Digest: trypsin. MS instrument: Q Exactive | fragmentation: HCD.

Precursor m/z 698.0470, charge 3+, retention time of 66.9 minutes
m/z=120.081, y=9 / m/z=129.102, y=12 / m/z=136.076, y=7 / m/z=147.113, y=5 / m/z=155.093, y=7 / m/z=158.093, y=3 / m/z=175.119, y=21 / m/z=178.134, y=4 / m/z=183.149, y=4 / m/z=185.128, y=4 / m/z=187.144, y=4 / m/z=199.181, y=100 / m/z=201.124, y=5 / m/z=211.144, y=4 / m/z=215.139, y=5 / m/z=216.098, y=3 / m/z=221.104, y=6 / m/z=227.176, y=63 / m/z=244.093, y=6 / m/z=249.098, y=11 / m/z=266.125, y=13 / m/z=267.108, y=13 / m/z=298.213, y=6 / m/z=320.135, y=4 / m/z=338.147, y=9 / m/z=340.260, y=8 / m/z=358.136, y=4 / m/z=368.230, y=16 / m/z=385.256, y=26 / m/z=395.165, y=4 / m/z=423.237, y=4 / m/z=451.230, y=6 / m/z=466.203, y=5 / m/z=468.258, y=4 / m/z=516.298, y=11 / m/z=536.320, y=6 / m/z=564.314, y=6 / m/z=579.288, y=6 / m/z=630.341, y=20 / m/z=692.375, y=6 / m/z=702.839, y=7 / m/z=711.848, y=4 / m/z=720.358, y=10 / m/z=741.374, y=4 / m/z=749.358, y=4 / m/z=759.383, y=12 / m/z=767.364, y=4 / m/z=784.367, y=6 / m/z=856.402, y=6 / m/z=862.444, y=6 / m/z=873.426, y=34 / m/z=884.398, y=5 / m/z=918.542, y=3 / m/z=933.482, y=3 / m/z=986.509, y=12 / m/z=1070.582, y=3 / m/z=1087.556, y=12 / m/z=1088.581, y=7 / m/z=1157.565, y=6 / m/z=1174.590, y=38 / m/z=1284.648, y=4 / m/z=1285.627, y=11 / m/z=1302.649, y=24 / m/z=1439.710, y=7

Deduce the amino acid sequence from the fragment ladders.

At charge 3+, a precursor m/z of 698.0470 gives a neutral mass of 2091.119 Da.

For the y series, read from the C-terminus and start from water plus a proton (19.018):
y1 175.119: +156.101 = R
y3 385.256: +210.137 = possibly L/I + P
y4 516.298: +131.042 = M
y5 630.341: +114.043 = N
y6 759.383: +129.042 = E
y7 873.426: +114.043 = N
y8 986.509: +113.083 = L/I
y9 1087.556: +101.047 = T
y10 1174.590: +87.034 = S
y11 1302.649: +128.059 = Q
y12 1439.710: +137.061 = H
Mass difference, last y ion to MH+: 652.42 = a gap of unknown composition

In the b series, reading runs from the N-terminus and begins at a proton (1.007):
b2 227.176: +226.169 = perhaps L/I + L/I
b3 340.260: +113.084 = L/I
b 918.542: +578.282 = a gap of unknown composition

Given the precursor mass, the b ion at 340.260 and the y ion at 1439.710 break bonds that are 313.16 apart: a gap of unknown composition

From these steps alone: {226.169}L{313.16}HQSTLNENM{210.137}R. I and L are not distinguished.

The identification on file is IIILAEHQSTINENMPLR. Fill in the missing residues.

Gap 226.169 -> II (226.168)
Gap 313.16 -> LAE (313.164)
Gap 210.137 -> PL (210.137)
Calculated mass 2091.115 Da; observed 2091.119 Da.

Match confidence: 0.99
Annotation: y1-NH3 at 158.093, y1 at 175.119, internal PL-CO at 183.149, internal LA at 185.128, internal TI-CO at 187.144, a2 at 199.181, internal PL at 211.144, internal TI at 215.139, internal QS at 216.098, b2 at 227.176, internal NE at 244.093, internal EH-H2O at 249.098, internal HQ at 266.125, internal EH at 267.108, internal ILA at 298.213, internal AEH-H2O at 320.135, internal AEH at 338.147, b3 at 340.260, internal NEN at 358.136, y3-NH3 at 368.230, y3 at 385.256, internal LAEH at 451.230, internal AEHQ at 466.203, y4 at 516.298, y10-NH3^2 at 579.288, y5 at 630.341, precursor-NH3^3 at 692.375, y12-NH3^2 at 711.848, y12^2 at 720.358, y6-H2O at 741.374, y6 at 759.383, y7-NH3 at 856.402, y7 at 873.426, b8 at 918.542, y16^2 at 933.482, y8 at 986.509, y9 at 1087.556, y10-NH3 at 1157.565, y10 at 1174.590, y11-H2O at 1284.648, y11-NH3 at 1285.627, y11 at 1302.649, y12 at 1439.710